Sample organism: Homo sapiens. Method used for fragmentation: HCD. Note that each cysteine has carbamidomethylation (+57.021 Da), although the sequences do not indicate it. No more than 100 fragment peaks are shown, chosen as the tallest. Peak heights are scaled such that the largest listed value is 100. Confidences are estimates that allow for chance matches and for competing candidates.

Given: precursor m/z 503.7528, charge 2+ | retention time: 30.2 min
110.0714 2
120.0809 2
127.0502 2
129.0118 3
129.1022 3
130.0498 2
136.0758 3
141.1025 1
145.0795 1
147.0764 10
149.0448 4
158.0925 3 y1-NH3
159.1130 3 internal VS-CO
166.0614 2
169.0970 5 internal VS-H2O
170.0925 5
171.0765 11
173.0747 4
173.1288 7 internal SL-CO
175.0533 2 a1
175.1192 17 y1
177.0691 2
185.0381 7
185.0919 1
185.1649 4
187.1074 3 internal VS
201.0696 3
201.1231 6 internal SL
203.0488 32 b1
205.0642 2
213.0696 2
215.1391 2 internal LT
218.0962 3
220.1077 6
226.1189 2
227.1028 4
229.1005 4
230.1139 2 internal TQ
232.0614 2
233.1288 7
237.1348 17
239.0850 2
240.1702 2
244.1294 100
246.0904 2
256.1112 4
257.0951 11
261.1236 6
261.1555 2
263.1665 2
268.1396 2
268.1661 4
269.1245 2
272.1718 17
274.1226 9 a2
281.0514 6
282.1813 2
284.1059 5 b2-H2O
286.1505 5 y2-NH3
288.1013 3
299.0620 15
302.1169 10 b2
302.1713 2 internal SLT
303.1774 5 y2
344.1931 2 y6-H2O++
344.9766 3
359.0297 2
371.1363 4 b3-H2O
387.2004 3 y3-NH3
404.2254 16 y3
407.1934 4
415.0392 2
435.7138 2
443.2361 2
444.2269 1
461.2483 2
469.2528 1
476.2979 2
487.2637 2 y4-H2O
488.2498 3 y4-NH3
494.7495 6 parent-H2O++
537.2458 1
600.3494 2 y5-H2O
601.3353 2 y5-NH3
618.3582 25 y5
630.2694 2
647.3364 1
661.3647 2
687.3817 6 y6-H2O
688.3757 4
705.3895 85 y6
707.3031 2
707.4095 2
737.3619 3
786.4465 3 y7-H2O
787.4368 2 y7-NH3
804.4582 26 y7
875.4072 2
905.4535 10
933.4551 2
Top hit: [Acetyl]-CVSLTTQR
P(correct): 99%
Not ruled out: none found
Mods: acetylation on the N-terminus
Formula: C40H71N13O15S
Precursor error: -0.3 ppm
Intensity explained: 46%
Bond coverage: 6 of 7
Precursor neutral mass: 1005.491 Da
Order not fixed by the main ion series: L4-T5